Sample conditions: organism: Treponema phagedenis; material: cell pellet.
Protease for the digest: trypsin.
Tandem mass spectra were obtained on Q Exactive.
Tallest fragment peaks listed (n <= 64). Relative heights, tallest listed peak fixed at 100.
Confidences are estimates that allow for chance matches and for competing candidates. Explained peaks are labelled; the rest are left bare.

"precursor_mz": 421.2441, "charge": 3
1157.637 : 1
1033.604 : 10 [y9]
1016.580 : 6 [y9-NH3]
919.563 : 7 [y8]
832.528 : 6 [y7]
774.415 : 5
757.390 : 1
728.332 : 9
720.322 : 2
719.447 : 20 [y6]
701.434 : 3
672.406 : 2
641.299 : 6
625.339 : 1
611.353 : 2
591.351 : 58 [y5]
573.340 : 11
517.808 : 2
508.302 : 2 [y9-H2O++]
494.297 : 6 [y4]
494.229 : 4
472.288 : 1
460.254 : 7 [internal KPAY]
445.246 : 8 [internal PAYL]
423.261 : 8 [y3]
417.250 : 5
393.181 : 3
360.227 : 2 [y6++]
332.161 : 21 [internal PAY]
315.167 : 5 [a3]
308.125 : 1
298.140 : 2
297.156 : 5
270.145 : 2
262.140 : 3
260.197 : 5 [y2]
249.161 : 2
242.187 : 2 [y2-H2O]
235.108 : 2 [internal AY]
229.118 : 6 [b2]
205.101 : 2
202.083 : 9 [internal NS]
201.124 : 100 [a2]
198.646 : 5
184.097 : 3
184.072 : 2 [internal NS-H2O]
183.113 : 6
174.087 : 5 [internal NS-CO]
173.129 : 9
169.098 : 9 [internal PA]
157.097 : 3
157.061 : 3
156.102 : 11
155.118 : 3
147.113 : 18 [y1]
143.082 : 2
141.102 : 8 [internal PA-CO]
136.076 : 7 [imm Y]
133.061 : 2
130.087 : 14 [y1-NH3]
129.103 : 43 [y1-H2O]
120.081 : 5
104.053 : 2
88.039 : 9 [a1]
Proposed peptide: DINSIKPAYLK (0.99)
Modified residues: none
Molecular formula: C58H96N14O17
Precursor error: +2.1 ppm
Bond coverage: 9 of 10
Order not fixed by the main ion series: D1-I2
Another precursor seems to contribute: LSFTMDK/2 at m/z 421.21, with y2 262.140, y3 393.181, y4 494.229, y5 641.299, y6 728.332